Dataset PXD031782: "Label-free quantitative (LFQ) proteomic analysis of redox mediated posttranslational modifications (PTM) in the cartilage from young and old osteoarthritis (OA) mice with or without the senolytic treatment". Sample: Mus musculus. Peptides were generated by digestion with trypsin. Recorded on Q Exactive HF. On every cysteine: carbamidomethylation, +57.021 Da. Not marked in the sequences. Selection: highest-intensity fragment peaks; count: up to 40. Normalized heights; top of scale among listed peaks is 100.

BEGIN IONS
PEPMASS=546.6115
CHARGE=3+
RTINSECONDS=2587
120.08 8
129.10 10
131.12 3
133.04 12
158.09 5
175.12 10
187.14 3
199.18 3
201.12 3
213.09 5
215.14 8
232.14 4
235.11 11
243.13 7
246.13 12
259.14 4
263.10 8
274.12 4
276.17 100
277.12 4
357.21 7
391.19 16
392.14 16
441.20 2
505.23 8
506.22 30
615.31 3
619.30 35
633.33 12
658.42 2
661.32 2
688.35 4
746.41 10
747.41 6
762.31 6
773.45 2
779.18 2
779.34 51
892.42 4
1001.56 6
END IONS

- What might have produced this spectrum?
  LKDFELLCLDDTR 0.99

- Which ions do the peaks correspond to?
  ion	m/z
immonium F	120.08
immonium C(cam)	133.04
y1-NH3	158.09
y1	175.12
internal-EL-CO	215.14
internal-DF-CO	235.11
internal-EL	243.13
internal-LC-CO	246.13
y2-NH3	259.14
internal-DF	263.10
internal-LC	274.12
y2	276.17
internal-FE	277.12
b3	357.21
y3	391.19
internal-DFE	392.14
internal-DFEL	505.23
y4	506.22
b5-H2O	615.31
y5	619.30
b5	633.33
b6	746.41
y6-NH3	762.31
y6	779.34
y7	892.42